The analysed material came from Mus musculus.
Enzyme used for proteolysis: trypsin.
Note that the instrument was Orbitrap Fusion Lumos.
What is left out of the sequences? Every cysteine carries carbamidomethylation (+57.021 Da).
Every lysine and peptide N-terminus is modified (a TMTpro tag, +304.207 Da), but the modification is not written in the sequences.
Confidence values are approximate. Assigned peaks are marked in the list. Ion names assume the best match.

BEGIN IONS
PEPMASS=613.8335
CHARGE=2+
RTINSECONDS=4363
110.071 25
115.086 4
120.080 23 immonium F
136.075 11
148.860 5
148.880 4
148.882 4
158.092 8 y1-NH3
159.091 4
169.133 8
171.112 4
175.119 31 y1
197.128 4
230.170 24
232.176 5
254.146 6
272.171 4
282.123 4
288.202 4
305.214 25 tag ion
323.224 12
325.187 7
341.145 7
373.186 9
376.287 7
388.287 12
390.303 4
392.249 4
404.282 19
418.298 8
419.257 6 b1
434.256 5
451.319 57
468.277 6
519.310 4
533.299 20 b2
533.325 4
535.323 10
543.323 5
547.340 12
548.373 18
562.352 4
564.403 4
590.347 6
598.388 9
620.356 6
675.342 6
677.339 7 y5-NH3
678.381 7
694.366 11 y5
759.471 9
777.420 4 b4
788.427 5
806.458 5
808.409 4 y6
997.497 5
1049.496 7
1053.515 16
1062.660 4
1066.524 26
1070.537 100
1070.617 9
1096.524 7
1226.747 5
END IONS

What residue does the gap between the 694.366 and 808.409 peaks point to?
The difference is 114.043, which corresponds to asparagine (N), residue mass 114.043.

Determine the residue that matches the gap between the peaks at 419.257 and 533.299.
The gap comes to 114.042. The residue that fits is asparagine (N), residue mass 114.043.

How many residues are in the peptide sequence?
7 residues in total.

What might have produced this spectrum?
NNPFQFR, probability 90%